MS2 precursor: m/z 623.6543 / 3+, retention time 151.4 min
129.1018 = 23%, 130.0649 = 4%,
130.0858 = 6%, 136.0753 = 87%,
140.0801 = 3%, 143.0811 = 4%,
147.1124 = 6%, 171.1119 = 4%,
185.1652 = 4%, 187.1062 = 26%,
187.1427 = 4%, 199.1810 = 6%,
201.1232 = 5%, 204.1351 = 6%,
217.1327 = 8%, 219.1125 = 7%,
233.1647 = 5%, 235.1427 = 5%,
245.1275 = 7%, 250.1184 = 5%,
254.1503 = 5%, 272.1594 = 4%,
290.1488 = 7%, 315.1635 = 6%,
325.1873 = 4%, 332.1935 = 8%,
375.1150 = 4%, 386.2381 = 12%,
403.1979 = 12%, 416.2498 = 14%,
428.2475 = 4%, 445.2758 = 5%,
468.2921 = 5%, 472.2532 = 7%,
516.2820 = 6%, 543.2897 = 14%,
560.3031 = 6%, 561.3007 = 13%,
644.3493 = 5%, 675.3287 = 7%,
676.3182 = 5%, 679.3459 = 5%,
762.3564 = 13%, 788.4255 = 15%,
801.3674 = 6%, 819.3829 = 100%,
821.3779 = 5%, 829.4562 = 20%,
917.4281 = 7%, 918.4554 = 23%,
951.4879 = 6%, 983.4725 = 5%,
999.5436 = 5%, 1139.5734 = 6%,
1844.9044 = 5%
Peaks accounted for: y1-18 (129.1018), y1-17 (130.0858), immonium Y (136.0753), b2 (143.0811), y1 (147.1124), y2-17 (187.1062), int. SL (201.1232), y2 (204.1351), int. AF (219.1125), int. ASL-18 (254.1503), int. ASL (272.1594), b3 (290.1488), y3-17 (315.1635), y3 (332.1935), int. GSDD (375.1150), y4-17 (428.2475), y4 (445.2758), b6-18 (543.2897), y5 (560.3031), b6 (561.3007), y6 (675.3287), y7 (762.3564), b8 (788.4255), y8-18 (801.3674), y8 (819.3829), y9 (918.4554), b9 (951.4879)
Proposed sequence: AAFASLLNYVGSDDLQGK (very high)
Modified residues: none
Calculated monoisotopic mass: 1867.9316 Da
Error: +5.1 ppm
Explained intensity: 70%
Cleavages seen: 13 of 17
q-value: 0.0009
Protein: Hydroxymethylglutaryl-CoA synthase (ERG13, P54839)
Protein positions: 379-396
Species: Saccharomyces cerevisiae
Observed mass: 1867.941 Da
Order not shown by the fragments: A4-L6, L7-N8

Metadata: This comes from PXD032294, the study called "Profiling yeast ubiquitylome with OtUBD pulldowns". The sample was sourced from Saccharomyces cerevisiae. The sample: material: whole cell lysate, affinity pulldown eluate; medium: YPD; time: mid-exponential phase. Digestion of the proteins employed trypsin. Measurements were performed with Q Exactive as the instrument.